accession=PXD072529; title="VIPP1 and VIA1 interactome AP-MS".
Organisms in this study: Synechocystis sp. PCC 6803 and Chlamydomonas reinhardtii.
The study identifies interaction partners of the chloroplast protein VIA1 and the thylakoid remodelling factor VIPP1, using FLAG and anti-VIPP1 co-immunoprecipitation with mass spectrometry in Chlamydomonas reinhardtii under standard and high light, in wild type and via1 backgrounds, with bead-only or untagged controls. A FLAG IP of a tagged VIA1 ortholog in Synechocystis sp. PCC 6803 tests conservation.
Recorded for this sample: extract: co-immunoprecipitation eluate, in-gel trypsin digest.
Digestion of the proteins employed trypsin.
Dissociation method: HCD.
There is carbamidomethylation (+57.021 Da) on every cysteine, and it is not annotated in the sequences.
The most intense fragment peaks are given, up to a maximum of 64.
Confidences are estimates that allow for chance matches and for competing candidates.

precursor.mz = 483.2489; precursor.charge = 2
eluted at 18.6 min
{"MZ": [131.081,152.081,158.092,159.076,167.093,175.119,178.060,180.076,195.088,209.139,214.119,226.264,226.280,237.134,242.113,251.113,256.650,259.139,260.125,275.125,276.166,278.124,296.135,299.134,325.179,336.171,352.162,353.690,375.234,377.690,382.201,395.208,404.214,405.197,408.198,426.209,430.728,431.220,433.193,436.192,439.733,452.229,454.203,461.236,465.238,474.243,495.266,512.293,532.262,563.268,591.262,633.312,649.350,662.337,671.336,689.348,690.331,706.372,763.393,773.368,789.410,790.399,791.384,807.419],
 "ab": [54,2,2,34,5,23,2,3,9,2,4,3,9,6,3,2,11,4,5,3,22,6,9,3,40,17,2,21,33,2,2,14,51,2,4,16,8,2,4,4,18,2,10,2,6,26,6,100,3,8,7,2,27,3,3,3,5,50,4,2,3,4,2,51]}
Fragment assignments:
y1 175.119
y2 276.166
y3 375.234
y4 512.293
y4 2+ 256.650
y5 649.350
y5 2+ 325.179
y6 706.372
y6 2+ 353.690
y7 807.419
y7 2+ 404.214
y8 2+ 439.733
b2 159.076
b3 260.125
b5 454.203
b6 591.262
b6 2+ 296.135
b7 690.331
b8 791.384
y1-NH3 158.092
y2-NH3 259.139
y4-NH3 495.266
y6-NH3 689.348
y7-H2O 789.410
y7-NH3 790.399
y7-H2O 2+ 395.208
y8-H2O 2+ 430.728
y8-NH3 2+ 431.220
b3-H2O 242.113
b4-H2O 299.134
b5-H2O 436.192
b8-H2O 773.368
a2 131.081
a5 426.209
a6 563.268
a7 662.337
precursor-H2O 2+ 474.243
internal GH-CO 167.093
internal GH 195.088
internal HV-CO 209.139
internal HV 237.134
internal HH 275.125
internal TGHH 433.193
Sequences that fit:
1. SATGHHVTR | 99%
Modified residues: none; Error: -0.7 ppm; Explained intensity: 89%; Bonds covered: 8 of 8; Measured neutral mass: 964.483 Da; Cleavage: one end was not made by the enzyme; Order not shown by the fragments: none